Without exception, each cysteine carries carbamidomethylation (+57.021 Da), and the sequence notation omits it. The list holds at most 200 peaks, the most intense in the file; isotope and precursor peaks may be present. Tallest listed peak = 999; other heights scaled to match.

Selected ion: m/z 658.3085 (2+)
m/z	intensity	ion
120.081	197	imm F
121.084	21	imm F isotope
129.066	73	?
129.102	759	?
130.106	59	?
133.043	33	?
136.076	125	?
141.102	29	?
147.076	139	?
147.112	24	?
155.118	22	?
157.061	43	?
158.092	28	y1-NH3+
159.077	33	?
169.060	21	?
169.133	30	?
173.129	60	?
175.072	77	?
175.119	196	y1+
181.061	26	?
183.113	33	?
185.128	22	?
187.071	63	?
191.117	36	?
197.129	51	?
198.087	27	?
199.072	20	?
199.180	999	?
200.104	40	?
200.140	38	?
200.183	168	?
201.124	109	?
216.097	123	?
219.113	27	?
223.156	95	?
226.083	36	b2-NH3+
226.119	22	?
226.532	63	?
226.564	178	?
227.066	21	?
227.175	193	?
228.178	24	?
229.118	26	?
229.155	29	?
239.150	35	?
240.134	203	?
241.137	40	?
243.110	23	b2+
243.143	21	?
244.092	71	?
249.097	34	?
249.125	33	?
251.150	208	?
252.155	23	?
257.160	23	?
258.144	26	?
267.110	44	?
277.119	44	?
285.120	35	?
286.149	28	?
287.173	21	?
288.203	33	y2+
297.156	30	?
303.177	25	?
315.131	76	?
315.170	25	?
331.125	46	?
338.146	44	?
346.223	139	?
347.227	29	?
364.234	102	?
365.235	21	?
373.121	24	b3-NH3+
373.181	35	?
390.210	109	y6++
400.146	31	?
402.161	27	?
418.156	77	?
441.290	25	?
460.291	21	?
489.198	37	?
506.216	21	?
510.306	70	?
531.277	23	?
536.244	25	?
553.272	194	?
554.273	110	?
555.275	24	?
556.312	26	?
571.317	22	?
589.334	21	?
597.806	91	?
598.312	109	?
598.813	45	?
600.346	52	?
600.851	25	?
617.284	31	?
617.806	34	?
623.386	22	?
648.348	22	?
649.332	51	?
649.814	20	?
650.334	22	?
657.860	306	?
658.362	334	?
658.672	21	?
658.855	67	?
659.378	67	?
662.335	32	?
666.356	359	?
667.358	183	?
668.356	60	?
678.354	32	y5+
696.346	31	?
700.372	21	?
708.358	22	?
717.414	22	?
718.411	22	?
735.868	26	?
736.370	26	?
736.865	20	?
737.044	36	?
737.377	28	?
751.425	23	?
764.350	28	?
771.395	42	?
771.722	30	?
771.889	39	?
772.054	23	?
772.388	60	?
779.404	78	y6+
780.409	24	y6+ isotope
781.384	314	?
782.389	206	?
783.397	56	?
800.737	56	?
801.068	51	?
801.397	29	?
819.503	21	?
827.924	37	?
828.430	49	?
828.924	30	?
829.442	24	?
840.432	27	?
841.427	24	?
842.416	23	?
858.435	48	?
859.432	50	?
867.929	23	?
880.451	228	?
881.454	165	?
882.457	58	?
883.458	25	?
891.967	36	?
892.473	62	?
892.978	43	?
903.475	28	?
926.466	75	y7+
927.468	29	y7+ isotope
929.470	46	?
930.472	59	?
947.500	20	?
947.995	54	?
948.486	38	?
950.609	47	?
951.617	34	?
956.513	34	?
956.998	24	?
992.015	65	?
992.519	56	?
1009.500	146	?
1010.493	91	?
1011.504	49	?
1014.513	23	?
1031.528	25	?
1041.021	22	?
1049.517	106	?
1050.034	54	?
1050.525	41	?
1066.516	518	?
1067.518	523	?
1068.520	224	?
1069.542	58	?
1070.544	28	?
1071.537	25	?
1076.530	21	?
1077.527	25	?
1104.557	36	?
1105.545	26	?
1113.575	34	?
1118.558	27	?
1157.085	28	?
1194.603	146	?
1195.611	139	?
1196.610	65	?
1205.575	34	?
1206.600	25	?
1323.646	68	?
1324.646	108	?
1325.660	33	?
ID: QNM(+15.99)FTNFEIR (0.90)
Modifications: oxidation on M3 | Precursor mass error: -0.2 ppm | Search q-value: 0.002 | Residues the ladder does not order: Q1-N2, N6-E8

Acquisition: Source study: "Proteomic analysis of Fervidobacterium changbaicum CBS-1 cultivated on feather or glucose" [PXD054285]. organism=Fervidobacterium changbaicum. Conditions of this sample: strain: CBS-1; genome: CP026721. The digestion used trypsin. For these measurements the instrument was Orbitrap Exploris 480.